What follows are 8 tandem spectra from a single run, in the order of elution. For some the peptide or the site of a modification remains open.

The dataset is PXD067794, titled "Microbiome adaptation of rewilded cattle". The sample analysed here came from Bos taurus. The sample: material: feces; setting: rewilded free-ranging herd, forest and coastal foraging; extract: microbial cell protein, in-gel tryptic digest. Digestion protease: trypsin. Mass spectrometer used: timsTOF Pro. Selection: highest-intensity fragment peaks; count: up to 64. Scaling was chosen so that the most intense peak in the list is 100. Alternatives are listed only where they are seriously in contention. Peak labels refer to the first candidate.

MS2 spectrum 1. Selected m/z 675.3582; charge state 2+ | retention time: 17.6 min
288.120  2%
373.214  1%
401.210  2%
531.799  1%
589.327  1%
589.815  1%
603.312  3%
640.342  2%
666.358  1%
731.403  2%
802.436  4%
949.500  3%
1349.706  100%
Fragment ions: none made
Peptide call: no confident match

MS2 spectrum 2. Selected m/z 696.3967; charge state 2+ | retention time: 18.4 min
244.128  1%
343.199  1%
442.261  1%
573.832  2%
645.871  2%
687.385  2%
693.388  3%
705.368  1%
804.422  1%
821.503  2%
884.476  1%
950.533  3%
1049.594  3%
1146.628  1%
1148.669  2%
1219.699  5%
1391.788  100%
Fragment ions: none made
Peptide call: none found

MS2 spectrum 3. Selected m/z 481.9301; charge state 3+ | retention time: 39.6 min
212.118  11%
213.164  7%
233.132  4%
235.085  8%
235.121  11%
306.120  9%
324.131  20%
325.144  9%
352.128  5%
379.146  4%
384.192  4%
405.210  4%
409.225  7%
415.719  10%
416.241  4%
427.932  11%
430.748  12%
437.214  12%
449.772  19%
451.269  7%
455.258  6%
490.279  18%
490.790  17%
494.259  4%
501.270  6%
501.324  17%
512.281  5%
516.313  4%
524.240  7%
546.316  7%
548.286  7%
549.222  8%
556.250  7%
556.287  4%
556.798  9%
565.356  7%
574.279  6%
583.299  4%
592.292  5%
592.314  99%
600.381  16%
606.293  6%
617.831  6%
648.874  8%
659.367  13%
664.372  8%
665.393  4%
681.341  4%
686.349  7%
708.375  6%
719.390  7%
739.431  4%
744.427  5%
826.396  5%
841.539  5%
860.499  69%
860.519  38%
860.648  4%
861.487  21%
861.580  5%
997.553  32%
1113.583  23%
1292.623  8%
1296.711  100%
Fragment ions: none made
Peptide call: none found

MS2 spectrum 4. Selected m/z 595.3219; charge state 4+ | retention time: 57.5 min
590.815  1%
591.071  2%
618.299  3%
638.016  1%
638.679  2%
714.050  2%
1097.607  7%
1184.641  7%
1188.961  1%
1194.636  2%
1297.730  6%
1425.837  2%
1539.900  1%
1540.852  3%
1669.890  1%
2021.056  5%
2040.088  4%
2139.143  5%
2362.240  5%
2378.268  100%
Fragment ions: none made
Peptide call: unidentified

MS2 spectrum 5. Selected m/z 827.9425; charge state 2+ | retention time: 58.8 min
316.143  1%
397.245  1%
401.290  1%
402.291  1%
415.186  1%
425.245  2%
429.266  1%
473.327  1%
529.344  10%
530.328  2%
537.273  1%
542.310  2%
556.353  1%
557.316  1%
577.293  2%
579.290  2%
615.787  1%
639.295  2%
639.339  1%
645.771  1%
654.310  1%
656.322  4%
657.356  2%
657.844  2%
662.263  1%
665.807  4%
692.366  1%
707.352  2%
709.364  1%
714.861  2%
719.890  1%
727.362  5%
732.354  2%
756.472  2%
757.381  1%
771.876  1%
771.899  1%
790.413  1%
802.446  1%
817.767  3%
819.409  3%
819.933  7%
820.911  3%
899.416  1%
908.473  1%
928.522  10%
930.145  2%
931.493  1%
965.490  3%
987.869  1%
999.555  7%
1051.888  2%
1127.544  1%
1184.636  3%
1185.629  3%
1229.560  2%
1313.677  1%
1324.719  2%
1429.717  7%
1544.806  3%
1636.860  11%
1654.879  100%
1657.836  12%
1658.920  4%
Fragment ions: none made
Peptide call: unidentified

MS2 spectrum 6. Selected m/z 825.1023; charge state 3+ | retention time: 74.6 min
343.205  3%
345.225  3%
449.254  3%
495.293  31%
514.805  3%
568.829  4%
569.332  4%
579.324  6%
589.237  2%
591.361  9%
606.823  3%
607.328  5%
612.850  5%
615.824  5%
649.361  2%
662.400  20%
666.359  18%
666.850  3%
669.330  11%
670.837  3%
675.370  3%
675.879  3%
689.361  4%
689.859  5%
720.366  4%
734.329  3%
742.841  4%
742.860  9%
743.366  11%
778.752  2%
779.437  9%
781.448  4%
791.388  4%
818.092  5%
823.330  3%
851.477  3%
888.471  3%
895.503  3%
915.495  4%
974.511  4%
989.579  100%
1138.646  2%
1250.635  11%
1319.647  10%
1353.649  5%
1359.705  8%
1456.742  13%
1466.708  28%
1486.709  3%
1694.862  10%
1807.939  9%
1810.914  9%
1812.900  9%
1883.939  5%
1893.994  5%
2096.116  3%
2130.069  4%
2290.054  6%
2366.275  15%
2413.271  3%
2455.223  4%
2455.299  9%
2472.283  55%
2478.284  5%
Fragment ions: none made
Peptide call: unassigned

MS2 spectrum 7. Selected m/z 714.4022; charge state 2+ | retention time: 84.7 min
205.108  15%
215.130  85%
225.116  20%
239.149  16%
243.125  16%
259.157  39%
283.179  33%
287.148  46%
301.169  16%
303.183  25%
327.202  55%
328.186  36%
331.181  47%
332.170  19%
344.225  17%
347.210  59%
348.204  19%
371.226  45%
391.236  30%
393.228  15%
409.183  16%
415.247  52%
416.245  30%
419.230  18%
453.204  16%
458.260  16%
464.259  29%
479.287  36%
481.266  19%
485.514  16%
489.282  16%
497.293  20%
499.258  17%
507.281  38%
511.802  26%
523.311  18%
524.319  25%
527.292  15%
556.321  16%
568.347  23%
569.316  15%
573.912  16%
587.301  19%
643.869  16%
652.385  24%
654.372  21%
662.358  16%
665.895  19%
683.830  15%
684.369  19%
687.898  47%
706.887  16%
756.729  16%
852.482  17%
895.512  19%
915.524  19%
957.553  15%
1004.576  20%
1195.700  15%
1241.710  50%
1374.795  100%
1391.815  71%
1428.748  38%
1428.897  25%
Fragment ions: none made
Peptide call: unidentified

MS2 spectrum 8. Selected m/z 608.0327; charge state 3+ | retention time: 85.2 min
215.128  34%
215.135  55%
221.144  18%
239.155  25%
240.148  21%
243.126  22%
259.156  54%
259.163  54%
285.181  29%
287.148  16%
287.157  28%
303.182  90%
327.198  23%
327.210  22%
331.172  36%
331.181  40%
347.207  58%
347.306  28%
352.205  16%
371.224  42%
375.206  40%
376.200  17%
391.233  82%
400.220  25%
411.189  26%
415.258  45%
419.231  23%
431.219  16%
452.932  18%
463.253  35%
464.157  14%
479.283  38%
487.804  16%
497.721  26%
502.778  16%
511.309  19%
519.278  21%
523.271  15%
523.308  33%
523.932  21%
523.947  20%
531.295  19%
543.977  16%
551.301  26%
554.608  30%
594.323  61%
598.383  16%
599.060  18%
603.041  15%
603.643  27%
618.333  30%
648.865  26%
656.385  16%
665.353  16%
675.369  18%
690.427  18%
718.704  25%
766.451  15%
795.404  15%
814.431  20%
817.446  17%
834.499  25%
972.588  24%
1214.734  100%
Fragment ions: none made
Peptide call: no reliable match